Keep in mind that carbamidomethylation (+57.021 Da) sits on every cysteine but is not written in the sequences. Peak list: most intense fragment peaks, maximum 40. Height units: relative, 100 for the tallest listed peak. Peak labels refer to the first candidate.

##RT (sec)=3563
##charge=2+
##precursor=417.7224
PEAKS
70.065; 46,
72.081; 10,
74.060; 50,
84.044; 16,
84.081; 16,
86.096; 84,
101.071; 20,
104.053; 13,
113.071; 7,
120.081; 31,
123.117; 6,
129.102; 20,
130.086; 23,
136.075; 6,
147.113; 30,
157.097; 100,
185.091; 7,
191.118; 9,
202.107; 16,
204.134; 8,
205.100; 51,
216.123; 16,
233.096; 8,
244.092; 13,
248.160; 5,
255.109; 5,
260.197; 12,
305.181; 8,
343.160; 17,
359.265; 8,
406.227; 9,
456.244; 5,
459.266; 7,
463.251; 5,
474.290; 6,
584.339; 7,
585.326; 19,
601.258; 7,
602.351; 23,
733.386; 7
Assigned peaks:
147.113,y1
260.197,y2
359.265,y3
474.290,y4
602.351,y5
733.386,y6
233.096,b2
129.102,y1-H2O
130.086,y1-NH3
584.339,y5-H2O
585.326,y5-NH3
74.060,a1
205.100,a2
244.092,internal QD
343.160,internal QDV
456.244,internal QDVL
72.081,Imm-V
84.044,Imm-Q-NH3
84.081,Imm-K-NH3
86.096,Imm-L/I
101.071,Imm-Q
104.053,Imm-M
Proposed peptide: TMQDVLK [0.99]
Molecular formula: C35H63N9O12S; Calculated mass: 833.4317 Da; Precursor mass error: -1.7 ppm; Matched intensity: 61%; Backbone bonds with an ion: 6 of 6; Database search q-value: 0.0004; Protein: S-ribosylhomocysteine lyase (luxS, O24931); Species: Helicobacter pylori; Observed mass: 833.430 Da

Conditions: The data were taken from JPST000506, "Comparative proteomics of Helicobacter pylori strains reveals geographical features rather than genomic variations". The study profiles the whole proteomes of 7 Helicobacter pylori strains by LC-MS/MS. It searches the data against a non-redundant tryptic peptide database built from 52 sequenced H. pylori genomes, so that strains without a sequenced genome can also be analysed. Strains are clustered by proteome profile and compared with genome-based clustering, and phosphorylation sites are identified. enzyme=trypsin.